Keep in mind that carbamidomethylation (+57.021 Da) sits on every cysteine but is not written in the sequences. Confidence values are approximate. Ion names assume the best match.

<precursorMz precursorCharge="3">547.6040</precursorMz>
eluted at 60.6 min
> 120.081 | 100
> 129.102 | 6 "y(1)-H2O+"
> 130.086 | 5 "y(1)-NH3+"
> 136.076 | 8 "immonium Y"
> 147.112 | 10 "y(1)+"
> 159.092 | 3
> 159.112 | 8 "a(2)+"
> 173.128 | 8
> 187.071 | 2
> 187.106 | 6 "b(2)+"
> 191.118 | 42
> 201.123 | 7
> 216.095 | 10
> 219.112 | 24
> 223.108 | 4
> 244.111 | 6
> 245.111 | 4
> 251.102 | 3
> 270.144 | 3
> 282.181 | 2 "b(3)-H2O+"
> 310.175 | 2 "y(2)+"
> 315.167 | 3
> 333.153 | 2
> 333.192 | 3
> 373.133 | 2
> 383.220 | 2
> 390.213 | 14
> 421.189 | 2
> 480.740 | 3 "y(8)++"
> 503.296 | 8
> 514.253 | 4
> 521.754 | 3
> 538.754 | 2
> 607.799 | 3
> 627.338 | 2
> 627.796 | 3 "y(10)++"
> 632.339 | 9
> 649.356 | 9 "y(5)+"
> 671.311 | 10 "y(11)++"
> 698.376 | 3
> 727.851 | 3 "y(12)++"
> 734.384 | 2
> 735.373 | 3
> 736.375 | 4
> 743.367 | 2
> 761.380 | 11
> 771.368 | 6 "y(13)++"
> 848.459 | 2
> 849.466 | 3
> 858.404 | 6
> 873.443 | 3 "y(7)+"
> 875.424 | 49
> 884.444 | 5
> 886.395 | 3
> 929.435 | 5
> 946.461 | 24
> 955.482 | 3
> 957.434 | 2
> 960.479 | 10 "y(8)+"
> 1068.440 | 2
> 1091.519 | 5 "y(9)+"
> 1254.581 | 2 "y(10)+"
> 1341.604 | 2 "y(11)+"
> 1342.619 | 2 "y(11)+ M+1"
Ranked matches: {"VSLSYMSSHPELYK": "99%"}
Modified residues: none
Calculated monoisotopic mass: 1639.7916 Da
Explained intensity: 21%
Cleavages seen: 10 of 13
Residues whose order the peaks leave open: S8-H9, P10-L12
Likely interfering peptide: FANEELGWK/2 at m/z 547.27, with b(2)+ 219.112, b(3)+ 333.153, y(2)+ 333.192, y(3)+ 390.213, y(4)+ 503.296, y(5)+ 632.339, y(6)+ 761.380, y(7)+ 875.424, y(8)+ 946.461

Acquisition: Enzyme: trypsin. Instrument and fragmentation method: Orbitrap Exploris 480, HCD.